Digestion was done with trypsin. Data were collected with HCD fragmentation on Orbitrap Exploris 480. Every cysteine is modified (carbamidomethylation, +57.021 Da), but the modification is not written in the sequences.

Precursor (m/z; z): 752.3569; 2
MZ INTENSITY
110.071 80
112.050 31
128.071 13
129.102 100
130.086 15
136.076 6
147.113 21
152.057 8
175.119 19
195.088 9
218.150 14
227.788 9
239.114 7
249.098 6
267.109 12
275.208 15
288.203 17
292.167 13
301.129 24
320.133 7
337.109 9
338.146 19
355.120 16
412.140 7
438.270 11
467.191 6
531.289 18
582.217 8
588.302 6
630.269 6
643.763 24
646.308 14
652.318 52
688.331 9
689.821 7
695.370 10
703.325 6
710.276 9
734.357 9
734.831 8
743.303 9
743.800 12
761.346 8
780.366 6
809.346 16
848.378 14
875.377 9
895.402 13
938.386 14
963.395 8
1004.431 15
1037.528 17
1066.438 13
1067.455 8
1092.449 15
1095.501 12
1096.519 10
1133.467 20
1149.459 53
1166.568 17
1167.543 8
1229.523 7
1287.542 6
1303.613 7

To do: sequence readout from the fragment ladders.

The uncharged mass of the precursor at m/z 752.3569 (2+) is 1502.699 Da.

y series, read from the C-terminus, beginning at water plus a proton (19.018):
y1 147.113: +128.095 = K
y2 275.208: +128.095 = K
y3 438.270: +163.062 = Y
y5 695.370: +257.100 = possibly A + W, or C(+57.02) + P, or E + Q (order not shown)
y? 1037.528: +342.158 = residues left unassigned
y? 1166.568: +129.040 = E
From the end of the y ladder to the whole peptide (MH+): 337.14 = residues left unassigned

With a proton (1.007) as the starting point, the b ladder from the N-terminus reads:
b? 338.146: +337.139 = residues left unassigned
b? 467.191: +129.045 = E
b? 582.217: +115.026 = D
b? 710.276: +128.059 = Q
b? 809.346: +99.070 = V
b? 938.386: +129.040 = E
b? 1066.438: +128.052 = Q
Step from the final b ion to the whole peptide (MH+ - H2O): 419.26 = residues left unassigned

Result: <337.139>EDQVEQYKK, incomplete where a mass is shown.

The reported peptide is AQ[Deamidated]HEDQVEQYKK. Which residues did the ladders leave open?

337.139: AQ[Deamidated]H, 337.139 by calculation
Whole peptide: calculated 1502.700 Da, measured 1502.699.

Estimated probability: 95%
Peak annotations:
Imm-H: 110.07
y1-H2O: 129.10
y1-NH3: 130.09
Imm-Y: 136.08
y1: 147.11
y2: 275.21
b3-H2O: 320.13
b3: 338.15
y3: 438.27
b4: 467.19
b5: 582.22
y10(2+): 652.32
y5: 695.37
b6: 710.28
b7: 809.35
b8: 938.39
y8: 1037.53
b9: 1066.44
y9: 1166.57